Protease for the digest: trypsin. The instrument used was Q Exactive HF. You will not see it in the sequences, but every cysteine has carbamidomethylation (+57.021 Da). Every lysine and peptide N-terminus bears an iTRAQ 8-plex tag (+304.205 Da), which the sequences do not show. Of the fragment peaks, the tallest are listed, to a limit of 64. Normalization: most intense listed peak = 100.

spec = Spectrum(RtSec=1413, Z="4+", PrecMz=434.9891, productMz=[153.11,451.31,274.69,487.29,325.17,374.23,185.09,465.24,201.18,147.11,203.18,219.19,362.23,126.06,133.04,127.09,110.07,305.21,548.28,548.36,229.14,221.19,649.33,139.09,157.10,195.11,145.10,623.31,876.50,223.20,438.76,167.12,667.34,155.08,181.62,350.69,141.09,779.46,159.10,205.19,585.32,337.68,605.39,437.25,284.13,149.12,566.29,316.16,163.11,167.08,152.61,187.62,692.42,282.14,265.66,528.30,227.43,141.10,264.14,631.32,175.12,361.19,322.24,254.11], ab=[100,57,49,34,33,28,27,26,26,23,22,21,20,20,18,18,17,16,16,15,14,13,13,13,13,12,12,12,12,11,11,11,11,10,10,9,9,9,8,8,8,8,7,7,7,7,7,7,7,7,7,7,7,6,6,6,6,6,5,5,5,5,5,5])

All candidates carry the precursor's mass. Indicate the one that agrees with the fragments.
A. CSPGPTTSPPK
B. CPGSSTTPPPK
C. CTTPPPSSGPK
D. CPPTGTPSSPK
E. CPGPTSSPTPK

C. Series b and y, matched ions: 5 for A, 4 for B, 12 for C, 4 for D and 4 for E.

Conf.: 0.99
Assigned peaks: 133.04 Imm-C(cam), 264.14 int. PPS-H2O, 274.69 y2 2+, 282.14 int. PPS, 437.25 a1, 438.76 y6 2+, 451.31 y1, 465.24 b1, 487.29 y7 2+, 548.28 b2-H2O, 548.36 y2, 566.29 b2, 605.39 y3, 649.33 b3-H2O, 667.34 b3, 692.42 y4, 779.46 y5, 876.50 y6